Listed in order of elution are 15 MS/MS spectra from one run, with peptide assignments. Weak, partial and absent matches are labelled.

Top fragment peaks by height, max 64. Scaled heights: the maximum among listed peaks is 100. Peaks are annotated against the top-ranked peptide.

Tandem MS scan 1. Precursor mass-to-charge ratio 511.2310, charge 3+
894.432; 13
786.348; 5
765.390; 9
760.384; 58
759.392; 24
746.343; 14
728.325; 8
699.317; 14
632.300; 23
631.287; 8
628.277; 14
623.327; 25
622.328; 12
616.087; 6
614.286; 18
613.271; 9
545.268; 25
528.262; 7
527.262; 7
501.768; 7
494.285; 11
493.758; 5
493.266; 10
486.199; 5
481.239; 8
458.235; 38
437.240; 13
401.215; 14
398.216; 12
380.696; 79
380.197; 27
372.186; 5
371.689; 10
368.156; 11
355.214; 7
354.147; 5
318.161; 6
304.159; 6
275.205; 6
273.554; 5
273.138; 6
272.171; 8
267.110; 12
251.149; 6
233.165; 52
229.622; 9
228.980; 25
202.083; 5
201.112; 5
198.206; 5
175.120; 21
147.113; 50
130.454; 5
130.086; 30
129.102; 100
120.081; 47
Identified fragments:
mz,ion
175.12,y1
201.11,y3^2
229.62,y4^2
273.14,y5^2
304.16,y2
368.16,b3
401.22,y3
458.24,y4
481.24,b4
527.26,y5-18
545.27,y5
614.29,y6-18
628.28,b5
632.30,y6
699.32,b6
728.33,y7-18
746.34,y7
786.35,b7
Proposed sequence: TEHLM[Oxidation]ASNSSGPER
Chance of being right: 99%
Mods: oxidation on M5

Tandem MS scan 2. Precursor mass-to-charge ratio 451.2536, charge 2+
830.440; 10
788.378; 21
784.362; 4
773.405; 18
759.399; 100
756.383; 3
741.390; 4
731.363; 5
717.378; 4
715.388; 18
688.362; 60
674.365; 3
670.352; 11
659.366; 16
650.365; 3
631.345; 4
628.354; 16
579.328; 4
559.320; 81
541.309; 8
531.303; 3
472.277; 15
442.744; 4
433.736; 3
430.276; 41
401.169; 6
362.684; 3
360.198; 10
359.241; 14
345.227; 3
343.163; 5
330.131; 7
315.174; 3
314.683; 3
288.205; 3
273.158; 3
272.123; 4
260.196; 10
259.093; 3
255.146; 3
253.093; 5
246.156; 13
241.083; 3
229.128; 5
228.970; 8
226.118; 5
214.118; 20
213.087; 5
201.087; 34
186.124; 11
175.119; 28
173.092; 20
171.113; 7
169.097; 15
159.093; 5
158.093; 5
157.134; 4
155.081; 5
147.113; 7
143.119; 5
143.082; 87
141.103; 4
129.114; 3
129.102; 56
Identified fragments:
mz,ion
129.11,imm(R)
158.09,y1-17
159.09,imm(W)
175.12,y1
226.12,b2-17
229.13,y2-17
246.16,y2
360.20,y4
442.74,precursor-17^2
659.37,y6
756.38,y7-17
773.41,y7
Proposed sequence: KNWLGGAR
Chance of being right: 90%
Mods: none

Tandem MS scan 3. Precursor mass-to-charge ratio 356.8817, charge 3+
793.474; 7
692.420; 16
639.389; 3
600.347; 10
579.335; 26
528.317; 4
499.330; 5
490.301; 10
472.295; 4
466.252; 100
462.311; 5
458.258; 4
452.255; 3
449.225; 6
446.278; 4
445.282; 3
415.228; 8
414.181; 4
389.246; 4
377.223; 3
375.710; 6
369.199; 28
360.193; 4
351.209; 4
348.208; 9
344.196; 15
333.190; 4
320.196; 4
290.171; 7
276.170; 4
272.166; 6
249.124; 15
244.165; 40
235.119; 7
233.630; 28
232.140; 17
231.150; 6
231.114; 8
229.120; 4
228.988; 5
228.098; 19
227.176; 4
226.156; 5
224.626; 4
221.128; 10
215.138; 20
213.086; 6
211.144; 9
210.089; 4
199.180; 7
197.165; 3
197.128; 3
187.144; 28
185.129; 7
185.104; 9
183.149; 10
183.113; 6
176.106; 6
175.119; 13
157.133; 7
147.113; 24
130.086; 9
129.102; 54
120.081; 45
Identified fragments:
mz,ion
120.08,imm(F)
175.12,y1
183.15,int LP-28
185.10,y3^2
187.14,int TL-28
197.13,int TL-18
199.18,int LL-28
211.14,int LP
215.14,int TL
221.13,int FT-28
227.18,int LL
231.11,int FT-18
232.14,y2
233.63,y4^2
235.12,int PH
249.12,int FT
276.17,b2
290.17,y5^2
351.21,precursor-17^3
360.19,b3-17
369.20,y3
449.23,y4-17
466.25,y4
472.30,b4-18
490.30,b4
579.34,y5
692.42,y6
793.47,y7
Proposed sequence: KFTLLPHGR
Chance of being right: 99%
Mods: none

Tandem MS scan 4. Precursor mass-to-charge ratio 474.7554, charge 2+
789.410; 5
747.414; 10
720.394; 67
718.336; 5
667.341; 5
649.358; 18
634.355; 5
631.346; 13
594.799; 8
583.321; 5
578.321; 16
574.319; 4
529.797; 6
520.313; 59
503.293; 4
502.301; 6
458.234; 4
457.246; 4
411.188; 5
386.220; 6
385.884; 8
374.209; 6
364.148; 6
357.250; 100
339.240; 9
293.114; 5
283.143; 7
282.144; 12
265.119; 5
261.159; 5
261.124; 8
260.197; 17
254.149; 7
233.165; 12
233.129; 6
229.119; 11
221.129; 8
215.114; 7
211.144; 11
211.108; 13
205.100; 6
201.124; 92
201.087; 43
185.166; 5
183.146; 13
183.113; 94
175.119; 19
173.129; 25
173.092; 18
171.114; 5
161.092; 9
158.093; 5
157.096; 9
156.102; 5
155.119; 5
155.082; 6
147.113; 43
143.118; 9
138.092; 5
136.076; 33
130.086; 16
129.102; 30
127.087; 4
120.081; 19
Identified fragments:
mz,ion
129.10,y1-18
130.09,y1-17
136.08,imm(Y)
143.12,int VA-28
147.11,y1
171.11,int VA
173.09,int AE-28
201.09,int AE
201.12,a2
211.11,b2-18
211.14,int PL
229.12,b2
233.13,int YP-28
260.20,y2
261.12,int YP
265.12,int EY-28
282.14,b3-18
293.11,int EY
339.24,y3-18
357.25,y3
364.15,int AEY
374.21,int YPL
411.19,b4-18
502.30,y4-18
503.29,y4-17
520.31,y4
631.35,y5-18
649.36,y5
720.39,y6
Proposed sequence: EVAEYPLK
Chance of being right: 99%
Mods: none

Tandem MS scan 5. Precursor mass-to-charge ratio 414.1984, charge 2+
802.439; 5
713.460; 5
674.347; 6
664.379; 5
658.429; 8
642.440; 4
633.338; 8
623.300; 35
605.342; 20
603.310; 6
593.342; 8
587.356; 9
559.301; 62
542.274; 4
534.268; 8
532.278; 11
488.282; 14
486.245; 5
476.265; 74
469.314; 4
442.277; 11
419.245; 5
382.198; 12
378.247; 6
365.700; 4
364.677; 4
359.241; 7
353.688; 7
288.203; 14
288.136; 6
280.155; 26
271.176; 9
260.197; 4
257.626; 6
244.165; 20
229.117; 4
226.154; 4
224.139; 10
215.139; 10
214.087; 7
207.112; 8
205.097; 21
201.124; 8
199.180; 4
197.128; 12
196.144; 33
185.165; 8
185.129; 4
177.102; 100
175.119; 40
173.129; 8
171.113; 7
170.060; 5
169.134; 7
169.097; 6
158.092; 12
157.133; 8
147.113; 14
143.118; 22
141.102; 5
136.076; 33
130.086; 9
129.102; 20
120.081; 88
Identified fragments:
mz,ion
120.08,imm(F)
158.09,y1-17
175.12,y1
177.10,a2
205.10,b2
271.18,y2-17
288.14,b3-64
288.20,y2
382.20,precursor-64^2
419.25,y3
476.27,y4
559.30,y5-64
623.30,y5
Proposed sequence: GFM[Oxidation]GMLR
Chance of being right: 99%
Mods: oxidation on M3

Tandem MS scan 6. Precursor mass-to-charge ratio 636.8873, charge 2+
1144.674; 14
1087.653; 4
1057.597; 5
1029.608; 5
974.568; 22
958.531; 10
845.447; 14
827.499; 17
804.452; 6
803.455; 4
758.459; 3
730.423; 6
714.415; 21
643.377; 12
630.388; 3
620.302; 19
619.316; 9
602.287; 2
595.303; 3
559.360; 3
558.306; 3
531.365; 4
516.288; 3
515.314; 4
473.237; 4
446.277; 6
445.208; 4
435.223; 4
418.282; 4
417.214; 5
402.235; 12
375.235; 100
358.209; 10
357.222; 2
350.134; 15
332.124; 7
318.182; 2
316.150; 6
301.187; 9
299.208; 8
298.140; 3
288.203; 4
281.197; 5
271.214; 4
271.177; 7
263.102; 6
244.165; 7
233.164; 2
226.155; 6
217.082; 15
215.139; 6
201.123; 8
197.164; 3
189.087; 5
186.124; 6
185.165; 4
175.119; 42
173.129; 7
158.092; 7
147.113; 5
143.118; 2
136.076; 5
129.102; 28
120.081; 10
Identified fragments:
mz,ion
120.08,imm(F)
129.10,y1-18
147.11,y1
186.12,b2
226.16,y2-18
244.17,y2
271.21,a3
281.20,b3-18
299.21,b3
301.19,y3
318.18,int GIF
402.24,y4
418.28,a4
446.28,b4
515.31,y5
531.37,a5
559.36,b5
643.38,y7
714.42,y8
758.46,b8
827.50,y9
974.57,y10
1029.61,b11
1087.65,y11
1144.67,y12
Proposed sequence: KGIFLAGAITGPK
Chance of being right: 99%
Mods: none

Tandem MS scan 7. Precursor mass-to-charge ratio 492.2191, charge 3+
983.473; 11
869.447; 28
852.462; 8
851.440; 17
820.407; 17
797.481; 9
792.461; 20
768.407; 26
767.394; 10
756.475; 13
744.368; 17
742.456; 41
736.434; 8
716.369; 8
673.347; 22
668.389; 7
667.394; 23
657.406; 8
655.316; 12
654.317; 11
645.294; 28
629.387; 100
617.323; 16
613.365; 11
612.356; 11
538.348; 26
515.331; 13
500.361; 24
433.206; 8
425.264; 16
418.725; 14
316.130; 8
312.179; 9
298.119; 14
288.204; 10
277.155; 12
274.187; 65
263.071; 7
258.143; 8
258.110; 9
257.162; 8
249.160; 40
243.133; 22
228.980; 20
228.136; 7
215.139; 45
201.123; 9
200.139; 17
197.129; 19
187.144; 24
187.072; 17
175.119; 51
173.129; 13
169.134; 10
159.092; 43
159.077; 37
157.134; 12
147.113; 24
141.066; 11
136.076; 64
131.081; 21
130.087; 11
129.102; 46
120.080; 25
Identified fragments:
mz,ion
120.08,imm(F)
131.08,a2
136.08,imm(Y)
141.07,b2-18
159.08,b2
175.12,y1
257.16,y2-17
274.19,y2
673.35,y5
820.41,y6
983.47,y7
Proposed sequence: ASADM[Oxidation]YFHFDVR
Chance of being right: 99%
Mods: oxidation on M5

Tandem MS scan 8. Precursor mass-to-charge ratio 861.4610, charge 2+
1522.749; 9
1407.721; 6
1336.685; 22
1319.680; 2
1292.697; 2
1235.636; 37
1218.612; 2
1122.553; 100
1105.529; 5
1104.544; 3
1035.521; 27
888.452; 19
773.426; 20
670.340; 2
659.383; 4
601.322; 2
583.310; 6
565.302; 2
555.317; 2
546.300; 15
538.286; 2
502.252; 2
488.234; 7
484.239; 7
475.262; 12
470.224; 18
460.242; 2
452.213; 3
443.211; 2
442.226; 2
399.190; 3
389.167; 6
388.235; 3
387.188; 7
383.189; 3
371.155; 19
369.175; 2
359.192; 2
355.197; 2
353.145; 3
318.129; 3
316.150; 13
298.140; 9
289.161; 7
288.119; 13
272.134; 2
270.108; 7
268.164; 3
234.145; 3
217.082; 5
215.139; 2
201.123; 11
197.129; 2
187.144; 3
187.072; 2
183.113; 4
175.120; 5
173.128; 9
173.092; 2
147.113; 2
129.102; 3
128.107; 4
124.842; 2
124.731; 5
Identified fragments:
mz,ion
129.10,y1-18
147.11,y1
234.15,y2
318.13,b3
Proposed sequence: TTDLSSKDVVESLLSK
Chance of being right: 50%
Likely also present: VTDATISFDNIASVNR, charge 2, m/z 861.94; its peaks: y1 175.12, b2 201.12, y2 289.16, b3 316.15, b4 387.19, y4 475.26, b5 488.23, y5 546.30, b6 601.32, y6 659.38, y7 773.43, y8 888.45, y9 1035.52, y10 1122.55, y11 1235.64, y12 1336.69, y13 1407.72, y14 1522.75

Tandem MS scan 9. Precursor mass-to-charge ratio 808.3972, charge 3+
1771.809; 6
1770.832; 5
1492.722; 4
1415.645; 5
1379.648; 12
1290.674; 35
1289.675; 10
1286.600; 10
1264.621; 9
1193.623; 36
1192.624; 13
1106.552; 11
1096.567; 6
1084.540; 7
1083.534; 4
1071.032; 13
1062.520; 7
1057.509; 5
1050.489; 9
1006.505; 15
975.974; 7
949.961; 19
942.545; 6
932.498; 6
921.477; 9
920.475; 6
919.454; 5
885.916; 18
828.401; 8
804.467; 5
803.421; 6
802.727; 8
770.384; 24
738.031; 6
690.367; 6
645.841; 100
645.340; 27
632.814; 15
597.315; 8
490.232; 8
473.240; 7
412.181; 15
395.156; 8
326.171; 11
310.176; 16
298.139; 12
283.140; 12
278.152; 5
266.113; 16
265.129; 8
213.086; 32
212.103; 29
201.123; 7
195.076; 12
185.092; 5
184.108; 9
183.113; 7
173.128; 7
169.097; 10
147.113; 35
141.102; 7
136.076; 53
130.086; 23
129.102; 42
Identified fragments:
mz,ion
129.10,y1-18
130.09,y1-17
136.08,imm(Y)
141.10,int PA-28
147.11,y1
169.10,int PA
184.11,a2
195.08,b2-17
212.10,b2
265.13,b3-18
266.11,b3-17
283.14,b3
298.14,int PAE
310.18,y2
395.16,b4-17
412.18,b4
473.24,y3
632.81,y9^2
738.03,y17^3
770.38,y18^3
802.73,precursor-17^3
828.40,y12^2
885.92,y13^2
949.96,y14^2
975.97,b16^2
1006.51,y15^2
1050.49,y7
1057.51,b17^2
1062.52,y16-17^2
1071.03,y16^2
1106.55,y17^2
1264.62,y9
1379.65,y10
1492.72,y11
1770.83,y13
Proposed sequence: NPAELKDYIDTLYREEYYK
Chance of being right: 99%
Mods: none

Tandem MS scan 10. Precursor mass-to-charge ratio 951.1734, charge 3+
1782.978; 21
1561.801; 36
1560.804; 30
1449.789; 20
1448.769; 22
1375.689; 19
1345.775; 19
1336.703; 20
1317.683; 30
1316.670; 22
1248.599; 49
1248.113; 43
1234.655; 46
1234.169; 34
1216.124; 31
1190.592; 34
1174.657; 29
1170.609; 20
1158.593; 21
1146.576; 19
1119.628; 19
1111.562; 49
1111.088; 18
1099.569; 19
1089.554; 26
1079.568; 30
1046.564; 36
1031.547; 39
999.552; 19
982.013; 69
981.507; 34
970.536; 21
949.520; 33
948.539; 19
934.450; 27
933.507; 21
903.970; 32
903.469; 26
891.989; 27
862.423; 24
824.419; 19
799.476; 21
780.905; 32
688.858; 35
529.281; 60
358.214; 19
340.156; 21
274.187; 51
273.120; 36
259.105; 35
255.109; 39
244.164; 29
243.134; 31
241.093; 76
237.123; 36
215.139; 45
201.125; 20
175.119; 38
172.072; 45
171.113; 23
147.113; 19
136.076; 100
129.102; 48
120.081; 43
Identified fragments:
mz,ion
129.10,y1-18
136.08,imm(Y)
147.11,y1
244.16,y2
255.11,b4-18
273.12,b4
529.28,y5
1317.68,y12-18
Proposed sequence: AGGSINDTQLIYGIIVDKEVVHPGMPK
Chance of being right: 60%

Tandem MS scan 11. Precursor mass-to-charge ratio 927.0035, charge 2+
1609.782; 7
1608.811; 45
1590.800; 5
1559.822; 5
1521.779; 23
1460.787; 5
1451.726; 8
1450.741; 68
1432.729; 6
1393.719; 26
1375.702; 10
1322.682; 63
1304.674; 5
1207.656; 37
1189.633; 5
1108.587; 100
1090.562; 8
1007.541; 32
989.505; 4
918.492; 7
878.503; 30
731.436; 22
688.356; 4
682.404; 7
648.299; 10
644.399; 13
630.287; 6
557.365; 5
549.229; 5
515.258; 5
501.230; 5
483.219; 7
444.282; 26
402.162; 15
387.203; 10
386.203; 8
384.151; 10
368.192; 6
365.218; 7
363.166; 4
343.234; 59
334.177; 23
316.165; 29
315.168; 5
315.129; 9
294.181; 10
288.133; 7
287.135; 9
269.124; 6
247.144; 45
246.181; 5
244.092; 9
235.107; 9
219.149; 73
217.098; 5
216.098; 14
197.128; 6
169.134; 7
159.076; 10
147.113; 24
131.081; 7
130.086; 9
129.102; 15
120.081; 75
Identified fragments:
mz,ion
120.08,imm(F)
129.10,y1-18
130.09,y1-17
147.11,y1
294.18,y2
365.22,y3
688.36,b12^2
918.49,precursor-17^2
1189.63,b10
1375.70,b12
1559.82,b14
Proposed sequence: QAFERPLISFEGIAFK
Chance of being right: 90%
Mods: none

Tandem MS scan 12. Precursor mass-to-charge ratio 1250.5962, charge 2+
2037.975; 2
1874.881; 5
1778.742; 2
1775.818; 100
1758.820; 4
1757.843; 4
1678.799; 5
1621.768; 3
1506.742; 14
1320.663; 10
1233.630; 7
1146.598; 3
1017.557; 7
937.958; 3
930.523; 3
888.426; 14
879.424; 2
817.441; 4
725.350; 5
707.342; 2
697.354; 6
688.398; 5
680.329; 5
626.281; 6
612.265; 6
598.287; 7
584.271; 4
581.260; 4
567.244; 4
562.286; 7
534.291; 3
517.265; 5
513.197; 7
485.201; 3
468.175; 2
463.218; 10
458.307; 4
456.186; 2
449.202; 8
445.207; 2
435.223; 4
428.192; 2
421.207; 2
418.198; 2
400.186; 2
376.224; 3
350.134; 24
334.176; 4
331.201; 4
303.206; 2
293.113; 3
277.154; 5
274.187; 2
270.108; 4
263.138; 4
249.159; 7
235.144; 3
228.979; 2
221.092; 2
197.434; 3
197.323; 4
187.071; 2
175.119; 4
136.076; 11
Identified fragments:
mz,ion
136.08,imm(Y)
175.12,y1
187.07,int GE
221.09,int YG
235.14,int YV-28
249.16,a2
263.14,int YV
270.11,int PGD
274.19,y2
277.15,b2
293.11,int EY
334.18,b3
350.13,int YGE
435.22,a4
445.21,b4-18
449.20,int GEYV
456.19,int PGDW
458.31,y4
463.22,b4
513.20,int YGEY
598.29,a5
626.28,b5
688.40,y6
697.35,a6
707.34,b6-18
725.35,b6
817.44,y7
879.42,b8
888.43,y16^2
930.52,y8
937.96,y17^2
1017.56,y9
1146.60,y10
1233.63,y11
1320.66,y12
1506.74,y13
1621.77,y14
1678.80,y15
1757.84,y16-18
1758.82,y16-17
2037.98,y18
Proposed sequence: LYGEYVPGDWSSESLETEAIVR
Chance of being right: 99%
Mods: none

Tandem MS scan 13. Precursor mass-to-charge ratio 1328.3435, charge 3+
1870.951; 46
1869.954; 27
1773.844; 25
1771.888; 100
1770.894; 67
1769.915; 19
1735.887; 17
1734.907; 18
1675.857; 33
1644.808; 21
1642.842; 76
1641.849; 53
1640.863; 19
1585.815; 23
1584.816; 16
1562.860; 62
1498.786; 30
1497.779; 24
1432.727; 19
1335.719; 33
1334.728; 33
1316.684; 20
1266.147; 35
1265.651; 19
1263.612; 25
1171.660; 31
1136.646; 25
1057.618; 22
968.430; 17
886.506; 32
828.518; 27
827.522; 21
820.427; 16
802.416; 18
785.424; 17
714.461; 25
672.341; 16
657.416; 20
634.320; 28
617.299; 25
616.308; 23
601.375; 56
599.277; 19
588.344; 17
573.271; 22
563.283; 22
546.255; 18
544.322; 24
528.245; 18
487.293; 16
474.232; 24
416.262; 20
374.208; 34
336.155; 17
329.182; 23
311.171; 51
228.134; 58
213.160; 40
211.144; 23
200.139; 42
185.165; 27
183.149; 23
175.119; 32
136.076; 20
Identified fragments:
mz,ion
136.08,imm(Y)
200.14,a2
228.13,b2
311.17,b3-18
329.18,b3
336.16,int TYA
374.21,y3-17
474.23,b4-18
487.29,y4-17
546.26,b5-17
563.28,b5
601.38,y5
616.31,b6-18
634.32,b6
714.46,y6
886.51,y8
1136.65,y10
1265.65,y23^2
1266.15,y23^2 13C
1562.86,y14
1734.91,y16
Proposed sequence: NLTYAAPIFLTM[Oxidation]TPVENNIEGDPTEVHIGDIPIMLK
Chance of being right: 90%
Mods: oxidation on M12

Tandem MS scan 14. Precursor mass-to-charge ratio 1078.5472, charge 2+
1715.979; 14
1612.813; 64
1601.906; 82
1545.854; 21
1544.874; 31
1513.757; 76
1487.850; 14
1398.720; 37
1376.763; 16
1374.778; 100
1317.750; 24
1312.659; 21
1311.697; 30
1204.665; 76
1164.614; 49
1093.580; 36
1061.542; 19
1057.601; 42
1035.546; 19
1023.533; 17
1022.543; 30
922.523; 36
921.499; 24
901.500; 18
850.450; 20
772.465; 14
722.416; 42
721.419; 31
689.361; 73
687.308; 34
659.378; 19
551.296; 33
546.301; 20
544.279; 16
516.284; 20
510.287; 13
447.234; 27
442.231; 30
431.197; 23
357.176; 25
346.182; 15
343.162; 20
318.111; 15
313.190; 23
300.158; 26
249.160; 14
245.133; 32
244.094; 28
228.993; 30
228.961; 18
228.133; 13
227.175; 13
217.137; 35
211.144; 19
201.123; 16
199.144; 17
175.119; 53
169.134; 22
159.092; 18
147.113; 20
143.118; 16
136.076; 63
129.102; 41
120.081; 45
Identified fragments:
mz,ion
120.08,imm(F)
136.08,imm(Y)
159.09,imm(W)
175.12,y1
217.14,a2
245.13,b2
300.16,int EGI
318.11,int MEG
346.18,a3
431.20,b4
516.28,a5
544.28,b5
551.30,y4
850.45,y6
921.50,y7
1022.54,y8
1093.58,y9
1164.61,y10
1311.70,y11
1398.72,y12
1513.76,y13
1612.81,y14
Proposed sequence: LMEGIVDSFAATAWLYVNR
Chance of being right: 99%
Mods: none

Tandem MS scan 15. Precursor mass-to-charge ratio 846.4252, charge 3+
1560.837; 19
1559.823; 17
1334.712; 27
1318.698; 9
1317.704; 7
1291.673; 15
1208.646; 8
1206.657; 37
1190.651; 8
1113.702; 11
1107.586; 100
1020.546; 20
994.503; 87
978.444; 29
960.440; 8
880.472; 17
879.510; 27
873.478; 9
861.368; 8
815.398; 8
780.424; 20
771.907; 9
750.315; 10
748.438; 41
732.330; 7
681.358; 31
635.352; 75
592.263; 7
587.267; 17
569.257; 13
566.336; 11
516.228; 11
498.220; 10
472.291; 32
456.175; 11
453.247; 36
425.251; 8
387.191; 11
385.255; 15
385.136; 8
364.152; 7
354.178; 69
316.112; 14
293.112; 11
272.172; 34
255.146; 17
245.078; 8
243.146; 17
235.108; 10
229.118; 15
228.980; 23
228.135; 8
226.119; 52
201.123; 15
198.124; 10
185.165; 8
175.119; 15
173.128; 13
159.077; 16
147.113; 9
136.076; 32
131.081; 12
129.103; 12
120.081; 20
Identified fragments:
mz,ion
131.08,a2
136.08,imm(Y)
159.08,b2
173.13,int SL-28
175.12,y1
198.12,int PQ-28
201.12,int SL
226.12,int PQ
228.14,y4-17^2
229.12,int LD
235.11,int AY
245.08,int DE
255.15,y2-17
272.17,y2
293.11,int YE
316.11,int DEA
354.18,int PQQ
364.15,int EAY
385.26,y3
387.19,b4
453.25,int VPQQ
472.29,y4
498.22,b5-18
516.23,b5
569.26,b6-18
587.27,b6
635.35,y5
681.36,int PQQVID
732.33,b7-18
748.44,y6
771.91,y13-17^2
780.42,y13^2
861.37,b8-18
960.44,b9-18
978.44,b9
994.50,y8
1107.59,y9
1206.66,y10
1317.70,y11-17
1318.70,y11-17 13C
1334.71,y11
1559.82,y13
1560.84,y13 13C
Proposed sequence: SALDEAYEVPQQVIDMIYSLPR
Chance of being right: 99%
Mods: none

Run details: Sample details: organism: Metallosphaera javensis and Candidatus Micrarchaeota ARM-1; material: whole cells; treatment: co-culture with symbiont ARM-1. Peptides were produced with trypsin as the protease. Which instrument and fragmentation? Orbitrap Exploris 480 and HCD.